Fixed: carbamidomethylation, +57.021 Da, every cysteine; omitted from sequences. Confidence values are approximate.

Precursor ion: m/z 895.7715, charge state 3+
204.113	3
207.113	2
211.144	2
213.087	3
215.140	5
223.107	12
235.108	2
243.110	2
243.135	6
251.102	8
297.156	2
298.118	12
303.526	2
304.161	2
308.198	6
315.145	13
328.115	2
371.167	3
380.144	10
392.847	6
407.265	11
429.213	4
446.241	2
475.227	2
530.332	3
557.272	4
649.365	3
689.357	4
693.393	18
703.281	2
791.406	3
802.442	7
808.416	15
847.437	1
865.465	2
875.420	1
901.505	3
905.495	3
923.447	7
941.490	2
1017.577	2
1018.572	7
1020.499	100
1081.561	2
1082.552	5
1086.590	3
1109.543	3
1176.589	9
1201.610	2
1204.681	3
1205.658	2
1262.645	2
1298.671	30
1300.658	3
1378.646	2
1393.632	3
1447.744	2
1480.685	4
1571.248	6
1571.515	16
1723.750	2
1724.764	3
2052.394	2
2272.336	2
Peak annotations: 304.161 y2 | 530.332 y4 | 693.393 y5 | 808.416 y6 | 923.447 y7 | 1020.499 y8 | 1176.589 y10 | 1393.632 y12 | 1480.685 y13 | 243.135 b2 | 429.213 b3 | 557.272 b4 | 847.437 b7-17 | 215.140 a2 | 211.144 internal PI | 213.087 internal PD | 243.110 internal GGQ | 308.198 internal PPI | 315.145 internal WQ | 328.115 internal PDD | 407.265 internal PPIV
Match: LEWQPPIVGGQSGCGVPDDYLIER (99%)
Modifications: only the fixed ones | Mass error: +0.8 ppm | Share of listed intensity explained: 53% | Backbone bonds with an ion: 12 of 23 | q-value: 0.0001 | Source protein: Titin (A0A5K4F423) | Position in protein: 4003-4026 | Species: Schistosoma mansoni | Order taken from the database: L1-E2, P5-Q11, G13-C14, G15-V16, E23-R24

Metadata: The sample was obtained from Schistosoma mansoni. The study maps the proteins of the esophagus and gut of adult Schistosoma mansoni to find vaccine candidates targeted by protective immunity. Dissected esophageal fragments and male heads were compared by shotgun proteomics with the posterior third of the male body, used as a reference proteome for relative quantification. Recorded for this sample: material: esophageal fragment; time: adult, 45 days after mouse infection. Enzyme: trypsin.